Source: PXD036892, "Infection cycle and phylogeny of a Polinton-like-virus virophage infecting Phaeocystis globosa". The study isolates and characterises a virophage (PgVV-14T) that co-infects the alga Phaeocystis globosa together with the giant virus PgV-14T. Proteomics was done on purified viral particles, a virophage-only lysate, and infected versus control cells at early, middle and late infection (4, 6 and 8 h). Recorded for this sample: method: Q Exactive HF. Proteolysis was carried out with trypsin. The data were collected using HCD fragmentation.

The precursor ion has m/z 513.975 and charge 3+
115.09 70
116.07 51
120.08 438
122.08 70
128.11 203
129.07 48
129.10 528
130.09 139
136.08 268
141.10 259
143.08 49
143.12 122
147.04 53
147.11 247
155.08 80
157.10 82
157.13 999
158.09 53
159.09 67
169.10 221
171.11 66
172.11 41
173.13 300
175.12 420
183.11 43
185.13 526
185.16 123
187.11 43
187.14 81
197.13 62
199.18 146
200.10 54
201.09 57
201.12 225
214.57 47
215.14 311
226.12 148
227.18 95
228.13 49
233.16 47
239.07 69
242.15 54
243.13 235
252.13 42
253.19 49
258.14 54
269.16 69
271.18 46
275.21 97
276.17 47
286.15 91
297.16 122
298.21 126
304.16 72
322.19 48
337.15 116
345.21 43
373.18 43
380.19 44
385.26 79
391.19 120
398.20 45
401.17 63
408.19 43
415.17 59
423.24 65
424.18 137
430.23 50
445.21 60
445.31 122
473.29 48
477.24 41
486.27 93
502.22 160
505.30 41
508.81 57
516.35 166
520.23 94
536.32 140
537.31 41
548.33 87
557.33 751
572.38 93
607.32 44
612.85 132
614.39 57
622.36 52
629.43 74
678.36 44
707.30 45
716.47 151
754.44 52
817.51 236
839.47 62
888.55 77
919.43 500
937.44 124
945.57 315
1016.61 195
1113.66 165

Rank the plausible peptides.
#1 ALLEPAGATSIAGLKK (0.99)

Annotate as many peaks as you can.
y1 +K 147.11
y2 +K 275.21
y4 +GL 445.31
y5 +A 516.35
y6 +I 629.43
y7 +S 716.47
y8 +T 817.51
y9 +A 888.55
y10 +G 945.57
y10^2+ 473.29
y11 +A 1016.61
y11^2+ 508.81
y12 +P 1113.66
y12^2+ 557.33
b2 +AL 185.13
b3 +L 298.21
y1-H2O 129.10
y1-NH3 130.09
y12-H2O^2+ 548.33
y13-H2O^2+ 612.85
a2 157.13
internal AGA 200.10
internal PAG 226.12
internal IAG 242.15
internal PAGA 297.16
internal PAGAT 398.20

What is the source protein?
Tryptophan synthase beta chain-like PALP domain-containing protein (PANT1444_LOCUS5613, A0A7S0E966, Phaeocystis antarctica), residues 145 to 160.

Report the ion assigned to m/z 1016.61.
The signal at m/z 1016.61 corresponds to y11, namely the last 11 residues (AGATSIAGLKK), charge 1+.